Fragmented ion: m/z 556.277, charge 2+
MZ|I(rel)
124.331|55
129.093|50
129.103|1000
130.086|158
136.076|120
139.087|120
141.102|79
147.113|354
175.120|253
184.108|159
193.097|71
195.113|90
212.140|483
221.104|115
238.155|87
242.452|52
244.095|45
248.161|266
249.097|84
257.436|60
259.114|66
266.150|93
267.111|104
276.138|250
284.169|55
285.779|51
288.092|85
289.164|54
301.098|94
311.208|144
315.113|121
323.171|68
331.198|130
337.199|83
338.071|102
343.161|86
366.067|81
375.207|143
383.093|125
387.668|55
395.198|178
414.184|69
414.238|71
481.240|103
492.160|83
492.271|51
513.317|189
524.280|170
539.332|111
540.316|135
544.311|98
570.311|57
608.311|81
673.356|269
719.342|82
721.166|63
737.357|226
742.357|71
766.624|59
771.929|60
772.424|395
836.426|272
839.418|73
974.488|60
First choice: M(+15.99)KVENVM(+15.99)TK
Estimated confidence: 0.99
Could also be: nothing close
PTMs: oxidation on M1 and oxidation on M7 | Formula: C45H82N12O16S2 | Bond coverage: 6 of 8 | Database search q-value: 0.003
Fragment assignments: y1-H2O (129.103), y1-NH3 (130.086), y1 (147.113), b2-CH4SO (212.140), y2 (248.161), b2-NH3 (259.114), b2 (276.138), b3-CH4SO (311.208), y3-CH4SO (331.198), VEN internal (343.161), b3 (375.207), y3 (395.198), p-CH4SO++ (524.280), y5-CH4SO (544.311), y5 (608.311), y6-CH4SO (673.356), y6-H2O (719.342), y6 (737.357), y7-CH4SO (772.424), y7 (836.426)

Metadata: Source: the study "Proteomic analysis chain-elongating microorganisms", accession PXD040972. A chain-elongating enrichment culture dominated by Clostridium kluyveri was grown in batch bioreactors with ethanol as the only substrate (or with added acetate or butyrate) to test whether the catabolic stoichiometry shifts, for example to direct ethanol-to-hexanoate conversion. Whole-cell shotgun proteomics compared biomass from the inoculum with samples taken at the start of later metabolic phases of the ethanol-only batch, each injected in technical replicate. Experimental condition: organism: Clostridium kluyveri-dominated enrichment culture; material: cell pellet; medium: mineral medium. The peptides result from digestion with trypsin. Instrument used: Q Exactive. Fragmentation used: HCD.